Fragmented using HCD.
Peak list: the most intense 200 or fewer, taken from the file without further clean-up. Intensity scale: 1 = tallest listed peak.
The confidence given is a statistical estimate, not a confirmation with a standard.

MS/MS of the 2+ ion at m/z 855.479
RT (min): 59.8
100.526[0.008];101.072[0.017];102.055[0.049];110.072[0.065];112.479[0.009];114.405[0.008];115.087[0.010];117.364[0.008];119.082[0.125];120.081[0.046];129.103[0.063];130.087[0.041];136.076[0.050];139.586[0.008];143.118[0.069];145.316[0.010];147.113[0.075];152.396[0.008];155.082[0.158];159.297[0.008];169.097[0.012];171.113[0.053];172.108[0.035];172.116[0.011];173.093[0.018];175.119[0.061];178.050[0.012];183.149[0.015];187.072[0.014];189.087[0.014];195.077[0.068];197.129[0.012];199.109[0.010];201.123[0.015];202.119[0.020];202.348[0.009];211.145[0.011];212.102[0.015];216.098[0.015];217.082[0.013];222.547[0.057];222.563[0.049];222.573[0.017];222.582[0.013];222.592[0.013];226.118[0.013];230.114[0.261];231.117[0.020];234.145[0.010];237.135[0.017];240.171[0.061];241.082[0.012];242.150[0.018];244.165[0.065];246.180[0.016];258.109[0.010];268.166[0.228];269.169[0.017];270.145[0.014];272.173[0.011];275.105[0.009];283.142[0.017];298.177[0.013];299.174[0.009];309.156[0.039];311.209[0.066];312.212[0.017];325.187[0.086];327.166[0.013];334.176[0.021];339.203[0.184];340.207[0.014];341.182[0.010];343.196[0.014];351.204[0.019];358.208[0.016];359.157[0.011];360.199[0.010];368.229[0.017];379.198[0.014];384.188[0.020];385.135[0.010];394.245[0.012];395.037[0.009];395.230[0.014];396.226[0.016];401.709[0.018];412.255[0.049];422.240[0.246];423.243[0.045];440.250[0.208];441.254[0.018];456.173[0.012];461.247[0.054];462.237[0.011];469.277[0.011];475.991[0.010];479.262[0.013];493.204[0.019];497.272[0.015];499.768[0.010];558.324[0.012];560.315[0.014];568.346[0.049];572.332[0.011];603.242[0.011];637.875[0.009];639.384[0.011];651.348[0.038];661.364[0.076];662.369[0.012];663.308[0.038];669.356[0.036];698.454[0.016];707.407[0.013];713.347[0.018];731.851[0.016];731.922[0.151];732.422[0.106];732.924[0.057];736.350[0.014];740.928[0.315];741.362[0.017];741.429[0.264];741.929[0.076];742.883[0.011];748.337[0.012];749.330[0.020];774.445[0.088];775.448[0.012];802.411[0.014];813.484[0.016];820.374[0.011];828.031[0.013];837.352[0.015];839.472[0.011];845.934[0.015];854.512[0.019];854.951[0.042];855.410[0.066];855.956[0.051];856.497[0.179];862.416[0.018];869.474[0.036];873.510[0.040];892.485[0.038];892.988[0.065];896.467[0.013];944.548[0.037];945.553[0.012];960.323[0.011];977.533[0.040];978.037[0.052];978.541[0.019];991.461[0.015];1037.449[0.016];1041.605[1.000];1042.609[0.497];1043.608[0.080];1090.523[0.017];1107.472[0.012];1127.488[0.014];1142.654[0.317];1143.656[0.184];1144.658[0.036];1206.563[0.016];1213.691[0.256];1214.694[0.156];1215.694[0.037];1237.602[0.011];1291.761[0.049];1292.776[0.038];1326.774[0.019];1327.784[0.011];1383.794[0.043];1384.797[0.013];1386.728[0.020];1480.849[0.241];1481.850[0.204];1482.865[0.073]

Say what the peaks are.
| m/z | ion |
|---|---|
| 175.119 | y1 |
| 360.199 | y3 |
| 461.247 | y4 |
| 560.315 | y5 |
| 661.364 | y6 |
| 774.445 | y7 |
| 873.510 | y8 |
| 944.548 | y9 |
| 1041.605 | y10 |
| 1142.654 | y11 |
| 1213.691 | y12 |
| 1326.774 | y13 |
| 1383.794 | y14 |
| 1480.849 | y15 |
| 740.928 | y15²⁺ |
| 230.114 | b2 |
| 327.166 | b3 |
| 384.188 | b4 |
| 497.272 | b5 |
| 669.356 | b7 |
| 731.922 | y15-H2O²⁺ |
| 212.102 | b2-H2O |
| 309.156 | b3-H2O |
| 479.262 | b5-H2O |
| 651.348 | b7-H2O |
| 202.119 | a2 |
| 299.174 | a3 |
| 469.277 | a5 |
| 143.118 | int. GL-CO |
| 155.082 | int. PG |
| 169.097 | int. PA |
| 171.113 | int. GL |
| 173.093 | int. AT |
| 199.109 | int. TP |
| 201.123 | int. TV |
| 226.118 | int. QP |
| 242.150 | int. GLA |
| 268.166 | int. PGL |
| 270.145 | int. ATP |
| 283.142 | int. QPG |
| 339.203 | int. PGLA |
| 341.182 | int. ATPA |
| 343.196 | int. GLAT |
| 396.226 | int. QPGL |
| 440.250 | int. PGLAT |
| 101.072 | immonium Q |
| 172.116 | int. GL M+1 |
| 231.117 | b2 M+1 |
| 269.169 | int. PGL M+1 |
| 340.207 | int. PGLA M+1 |
| 441.254 | int. PGLAT M+1 |
| 662.369 | y6 M+1 |
| 732.422 | y15-H2O²⁺ M+1 |
| 732.924 | y15-H2O²⁺ M+2 |
| 741.429 | y15²⁺ M+1 |
| 741.929 | y15²⁺ M+2 |
| 775.448 | y7 M+1 |
| 945.553 | y9 M+1 |
| 1042.609 | y10 M+1 |
| 1043.608 | y10 M+2 |
| 1143.656 | y11 M+1 |
| 1144.658 | y11 M+2 |
| 1214.694 | y12 M+1 |
| 1215.694 | y12 M+2 |
| 1327.784 | y13 M+1 |
| 1384.797 | y14 M+1 |
| 1481.850 | y15 M+1 |
| 1482.865 | y15 M+2 |

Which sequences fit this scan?
TQPGLATPAVITVTANR (confident, 99%)

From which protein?
Lipopolysaccharide-responsive and beige-like anchor protein (LRBA, P50851), residues 2527 to 2543.